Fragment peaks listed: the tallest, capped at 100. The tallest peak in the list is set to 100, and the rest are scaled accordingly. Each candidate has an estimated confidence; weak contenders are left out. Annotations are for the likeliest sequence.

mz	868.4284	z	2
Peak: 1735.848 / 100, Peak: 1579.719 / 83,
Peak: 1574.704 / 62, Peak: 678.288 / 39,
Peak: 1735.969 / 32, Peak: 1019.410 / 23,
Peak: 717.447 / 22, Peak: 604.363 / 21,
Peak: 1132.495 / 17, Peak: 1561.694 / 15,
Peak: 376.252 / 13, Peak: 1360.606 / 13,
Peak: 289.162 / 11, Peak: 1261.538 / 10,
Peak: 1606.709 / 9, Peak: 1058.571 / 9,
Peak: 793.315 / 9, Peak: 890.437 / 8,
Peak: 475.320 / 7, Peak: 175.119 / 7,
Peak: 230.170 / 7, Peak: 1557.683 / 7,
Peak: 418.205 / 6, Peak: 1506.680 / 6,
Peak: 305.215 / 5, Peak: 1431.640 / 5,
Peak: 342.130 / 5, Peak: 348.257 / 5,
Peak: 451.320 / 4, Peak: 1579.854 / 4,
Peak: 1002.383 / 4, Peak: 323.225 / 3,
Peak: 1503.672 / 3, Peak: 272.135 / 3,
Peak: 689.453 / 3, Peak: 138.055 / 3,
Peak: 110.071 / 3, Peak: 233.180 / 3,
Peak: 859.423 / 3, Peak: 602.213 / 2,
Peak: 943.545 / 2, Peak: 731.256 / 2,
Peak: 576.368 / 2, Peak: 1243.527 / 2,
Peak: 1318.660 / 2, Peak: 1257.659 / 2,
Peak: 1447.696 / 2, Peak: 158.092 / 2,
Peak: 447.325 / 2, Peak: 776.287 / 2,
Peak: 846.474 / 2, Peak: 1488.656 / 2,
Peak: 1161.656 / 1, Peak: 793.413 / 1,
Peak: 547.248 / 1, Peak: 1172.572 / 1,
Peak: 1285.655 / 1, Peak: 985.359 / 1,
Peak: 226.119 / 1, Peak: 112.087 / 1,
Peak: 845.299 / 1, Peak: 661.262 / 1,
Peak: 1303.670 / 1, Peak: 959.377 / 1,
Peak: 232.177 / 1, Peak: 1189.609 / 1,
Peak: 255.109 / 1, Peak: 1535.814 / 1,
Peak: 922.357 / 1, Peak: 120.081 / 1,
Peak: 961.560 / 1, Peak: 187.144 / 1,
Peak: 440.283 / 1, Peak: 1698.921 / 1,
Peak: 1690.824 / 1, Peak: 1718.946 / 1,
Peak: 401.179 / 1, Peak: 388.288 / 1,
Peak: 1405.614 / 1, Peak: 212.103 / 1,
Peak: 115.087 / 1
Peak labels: 175.119 -> y1 +R, 289.162 -> y2 +N, 418.205 -> y3 +E, 547.248 -> y4 +E, 678.288 -> y5 +M, 793.315 -> y6 +D, 922.357 -> y7 +E, 1019.410 -> y8 +P, 1132.495 -> y9 +L, 1261.538 -> y10 +E, 1360.606 -> y11 +V, 376.252 -> b1 +[+304.2071]-A, 475.320 -> b2 +V, 604.363 -> b3 +E, 717.447 -> b4 +L, 943.545 -> b6 +PE, 1058.571 -> b7 +D, 1189.609 -> b8 +M, 1318.660 -> b9 +E, 1447.696 -> b10 +E, 158.092 -> y1-NH3, 272.135 -> y2-NH3, 401.179 -> y3-NH3, 661.262 -> y5-NH3, 776.287 -> y6-NH3, 1002.383 -> y8-NH3, 1243.527 -> y10-H2O, 348.257 -> a1, 447.325 -> a2, 576.368 -> a3, 689.453 -> a4, 859.423 -> parent-H2O^2, 1735.848 -> parent, 342.130 -> int(PED), 602.213 -> int(PEDME), 731.256 -> int(PEDMEE), 112.087 -> immonium R-NH3, 305.215 -> cleaved tag
Suggested sequence: [+304.2071]-AVELPEDMEENR
Conf.: high, 99%
Error: +0.2 ppm; Share of listed intensity explained: 55%; Backbone bonds with an ion: 11 of 11; Protein: Tudor and KH domain-containing protein (Tdrkh, A6K2Q7); Location: 492-503; Observed mass: 1734.842 Da

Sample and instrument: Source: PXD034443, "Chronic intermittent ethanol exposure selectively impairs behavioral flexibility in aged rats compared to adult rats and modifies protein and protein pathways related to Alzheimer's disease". Material from Rattus norvegicus was analysed. Recorded for this sample: material: hippocampus; time: young adult (8 weeks old at start); tmt mix: ethanol gavage and water gavage rats; fraction: 5. Protein cleavage by trypsin. Spectrometer: Q Exactive HF.